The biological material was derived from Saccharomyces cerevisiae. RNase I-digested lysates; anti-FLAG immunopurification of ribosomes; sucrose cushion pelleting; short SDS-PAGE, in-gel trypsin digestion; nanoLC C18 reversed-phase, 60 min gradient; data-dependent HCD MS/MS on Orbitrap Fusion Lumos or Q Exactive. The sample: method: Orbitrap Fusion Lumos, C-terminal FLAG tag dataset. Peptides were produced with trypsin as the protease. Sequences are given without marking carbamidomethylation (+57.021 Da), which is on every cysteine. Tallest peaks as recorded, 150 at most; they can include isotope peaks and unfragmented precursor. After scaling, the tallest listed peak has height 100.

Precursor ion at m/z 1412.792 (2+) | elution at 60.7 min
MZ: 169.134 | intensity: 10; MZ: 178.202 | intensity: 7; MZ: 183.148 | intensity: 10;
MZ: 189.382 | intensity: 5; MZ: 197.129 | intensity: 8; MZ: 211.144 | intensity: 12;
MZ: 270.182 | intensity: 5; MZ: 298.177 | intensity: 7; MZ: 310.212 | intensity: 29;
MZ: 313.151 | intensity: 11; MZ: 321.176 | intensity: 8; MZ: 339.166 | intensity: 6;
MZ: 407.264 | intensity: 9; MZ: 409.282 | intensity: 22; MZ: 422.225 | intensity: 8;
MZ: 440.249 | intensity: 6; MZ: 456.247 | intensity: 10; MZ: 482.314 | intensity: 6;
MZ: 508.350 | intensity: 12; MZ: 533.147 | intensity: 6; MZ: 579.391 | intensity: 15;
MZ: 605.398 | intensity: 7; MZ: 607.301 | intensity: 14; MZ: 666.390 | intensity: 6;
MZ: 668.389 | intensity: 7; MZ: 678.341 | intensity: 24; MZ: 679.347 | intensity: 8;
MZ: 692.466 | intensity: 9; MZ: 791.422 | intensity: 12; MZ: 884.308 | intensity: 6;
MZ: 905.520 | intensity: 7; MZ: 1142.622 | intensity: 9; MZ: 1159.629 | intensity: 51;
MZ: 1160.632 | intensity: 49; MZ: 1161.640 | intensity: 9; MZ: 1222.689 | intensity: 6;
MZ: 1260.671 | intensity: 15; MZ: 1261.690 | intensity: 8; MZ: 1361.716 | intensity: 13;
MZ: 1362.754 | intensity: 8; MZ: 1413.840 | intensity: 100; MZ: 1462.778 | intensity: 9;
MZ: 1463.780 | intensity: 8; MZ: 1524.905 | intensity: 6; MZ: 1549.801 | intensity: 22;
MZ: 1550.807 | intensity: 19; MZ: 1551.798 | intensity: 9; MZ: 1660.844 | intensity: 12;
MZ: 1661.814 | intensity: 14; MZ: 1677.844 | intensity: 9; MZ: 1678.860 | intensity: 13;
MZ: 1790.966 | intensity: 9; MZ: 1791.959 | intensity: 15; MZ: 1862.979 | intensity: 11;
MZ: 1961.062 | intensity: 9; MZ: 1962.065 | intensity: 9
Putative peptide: SATPVPIVVVALQSTTTPSALIANATSSK, 0.99
Modified residues: none; Source protein: Putative proline--tRNA ligase YHR020W (YHR020W, P38708); Species: Saccharomyces cerevisiae; Measured neutral mass: 2823.569 Da
Fragment annotation:
y3: 321.176
y4: 422.225
y6: 607.301
y7: 678.341
y8: 791.422
y12: 1159.629
y13: 1260.671
y14: 1361.716
y15: 1462.778
y16: 1549.801
y17: 1677.844
y18: 1790.966
y20: 1961.062
b5: 456.247
b7: 666.390
y12-17: 1142.622
y17-17: 1660.844
b4-18: 339.166
internal-PV-28: 169.134
internal-PI-28: 183.148
internal-PV: 197.129
internal-PI: 211.144
internal-VVA: 270.182
internal-TPV: 298.177
internal-VPI: 310.212
internal-PVPI: 407.264
internal-VPIV: 409.282
internal-PIVVV: 508.350
internal-PVPIVV: 605.398
y7+i: 679.347
y12+i: 1160.632
y12+2i: 1161.640
y15+i: 1463.780
y16+i: 1550.807
y16+2i: 1551.798
y17+i: 1678.860
y18+i: 1791.959
y20+i: 1962.065